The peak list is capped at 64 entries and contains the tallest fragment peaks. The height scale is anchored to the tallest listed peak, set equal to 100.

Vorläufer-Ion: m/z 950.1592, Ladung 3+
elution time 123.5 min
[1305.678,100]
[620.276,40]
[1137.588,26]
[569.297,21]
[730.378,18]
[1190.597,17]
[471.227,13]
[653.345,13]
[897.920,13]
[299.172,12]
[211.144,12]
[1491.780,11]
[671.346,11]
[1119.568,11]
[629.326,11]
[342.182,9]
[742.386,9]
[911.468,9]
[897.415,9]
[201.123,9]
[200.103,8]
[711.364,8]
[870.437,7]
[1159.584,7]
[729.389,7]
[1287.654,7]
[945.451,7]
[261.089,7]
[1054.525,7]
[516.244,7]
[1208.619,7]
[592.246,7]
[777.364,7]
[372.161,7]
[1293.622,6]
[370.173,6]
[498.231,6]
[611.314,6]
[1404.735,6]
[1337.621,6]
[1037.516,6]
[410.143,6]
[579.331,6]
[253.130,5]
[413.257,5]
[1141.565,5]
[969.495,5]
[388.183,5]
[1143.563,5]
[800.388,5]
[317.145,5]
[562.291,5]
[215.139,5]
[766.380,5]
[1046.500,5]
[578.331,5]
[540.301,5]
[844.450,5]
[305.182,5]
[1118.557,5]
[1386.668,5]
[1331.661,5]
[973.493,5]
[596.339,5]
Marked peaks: 870.44 = y7, 969.50 = y8, 1137.59 = y10, 569.30 = y10^2+, 1208.62 = y11, 1305.68 = y12, 653.35 = y12^2+, 1404.74 = y13, 1491.78 = y14, 317.15 = b4, 388.18 = b5, 516.24 = b6, 629.33 = b7, 1143.56 = b13, 1119.57 = y10-H2O, 1287.65 = y12-H2O, 844.45 = y16-H2O^2+, 370.17 = b5-H2O, 498.23 = b6-H2O, 611.31 = b7-H2O, 200.10 = AQ internal, 201.12 = IS internal, 215.14 = TL internal, 299.17 = AVQ internal
Best candidate: STGAAQIISAAGDTLSVPAPAVQHEDTIK, probability 90%
Modifications: none
Formula: C122H202N34O44
Theoretical neutral mass: 2847.4614 Da
Intensity explained: 48%
Cleavages seen: 12 of 28
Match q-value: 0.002
Source protein: MICOS complex subunit Mic60 (Immt, Q8CAQ8)
Species: Mus musculus
Cleavage: one end was not made by the enzyme
Order taken from the database: S1-A4, I8-D13, T14-L15, P20-A21, Q23-K29

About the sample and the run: organism=Mus musculus. Sample conditions: genotype: wild type. Enzyme: trypsin. Instrument used: Q Exactive Plus. Fragmentation used: HCD.